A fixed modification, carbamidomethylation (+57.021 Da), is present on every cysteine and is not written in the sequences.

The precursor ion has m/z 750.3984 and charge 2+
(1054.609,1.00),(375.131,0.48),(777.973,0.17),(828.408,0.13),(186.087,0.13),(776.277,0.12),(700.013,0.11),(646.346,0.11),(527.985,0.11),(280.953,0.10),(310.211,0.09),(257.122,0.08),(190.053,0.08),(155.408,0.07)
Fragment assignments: 186.09 internal QG; 190.05 b1; 257.12 internal QGA; 310.21 internal PVI; 375.13 b3; 646.35 y6; 1054.61 y10
Leading candidate: [Acetyl]-M[Oxidation]QGAPVIVVNANTK
Conf.: 0.90
Lower-ranked matches: nothing close
Mods: acetylation on the N-terminus and oxidation on M1; Chemical formula: C64H110N18O21S; Calculated mass: 1498.7814 Da; Bond coverage: 4 of 13; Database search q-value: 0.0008; Measured neutral mass: 1498.782 Da

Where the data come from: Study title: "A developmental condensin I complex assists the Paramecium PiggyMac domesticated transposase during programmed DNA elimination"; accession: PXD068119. Sample from Paramecium tetraurelia. Digestion of the proteins employed trypsin. MS instrument: timsTOF Pro 2.